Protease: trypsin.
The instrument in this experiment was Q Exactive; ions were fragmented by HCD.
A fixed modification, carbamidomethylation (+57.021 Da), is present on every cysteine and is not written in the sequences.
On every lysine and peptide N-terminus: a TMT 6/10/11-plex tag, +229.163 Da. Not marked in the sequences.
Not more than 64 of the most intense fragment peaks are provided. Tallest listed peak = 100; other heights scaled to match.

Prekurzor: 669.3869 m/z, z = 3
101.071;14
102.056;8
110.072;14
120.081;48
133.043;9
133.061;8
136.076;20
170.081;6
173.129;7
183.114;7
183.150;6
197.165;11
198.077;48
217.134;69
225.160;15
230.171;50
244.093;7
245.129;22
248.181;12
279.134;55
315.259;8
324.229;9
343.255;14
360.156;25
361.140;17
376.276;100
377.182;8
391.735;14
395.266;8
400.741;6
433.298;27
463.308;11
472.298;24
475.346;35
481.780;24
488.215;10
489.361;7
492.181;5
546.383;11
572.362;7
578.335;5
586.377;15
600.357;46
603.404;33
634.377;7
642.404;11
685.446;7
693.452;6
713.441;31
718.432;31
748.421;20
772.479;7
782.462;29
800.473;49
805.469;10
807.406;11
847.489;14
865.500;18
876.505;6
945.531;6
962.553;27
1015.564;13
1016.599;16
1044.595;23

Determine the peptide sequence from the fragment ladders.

Since the precursor at m/z 669.3869 has charge 3+, its neutral mass is 2005.139 Da.

From the C-terminus, the y series, with water plus one proton (19.018) as its origin:
y1 376.276: +357.258 = K(+229.16)
y2 475.346: +99.070 = V
y3 603.404: +128.058 = Q
y4 718.432: +115.028 = D
y5 865.500: +147.068 = F
y6 962.553: +97.053 = P
MH+ minus the last y ion: 1043.59 = a gap, left open

b ladder as read from the N-terminus, with a proton (1.007) as the base:
b1 343.255: +342.248 = L/I with the terminal +229.16
b2 472.298: +129.043 = E
b3 600.357: +128.059 = Q
b4 713.441: +113.084 = L/I
b5 800.473: +87.032 = S
b7 1044.595: +244.122 = a gap (could be F + P, or L/I + M, in either order)

So far the sequence reads LEQLS{244.122}PFDQVK, with masses in place of the unread parts. L = Leu or Ile.

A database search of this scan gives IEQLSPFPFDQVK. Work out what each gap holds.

244.122 = PF (calculated 244.121)
The peptide's calculated mass is 2005.129 Da.

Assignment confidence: 99%
Fragment ions: y1 at 376.28 | y2 at 475.35 | y3 at 603.40 | y4 at 718.43 | y5 at 865.50 | y6 at 962.55 | y6++ at 481.78 | b1 at 343.26 | b2 at 472.30 | b3 at 600.36 | b4 at 713.44 | b5 at 800.47 | b7 at 1044.60 | y3-NH3 at 586.38 | y5-H2O at 847.49 | y6-NH3 at 945.53 | b5-H2O at 782.46 | a1 at 315.26 | a3 at 572.36 | a4 at 685.45 | a5 at 772.48 | a7 at 1016.60 | int(PF-CO) at 217.13 | int(DQ) at 244.09 | int(PF) at 245.13 | int(PFD) at 360.16 | int(PFDQ) at 488.22 | imm(Q) at 101.07 | imm(E) at 102.06 | imm(F) at 120.08 | whole tag at 230.17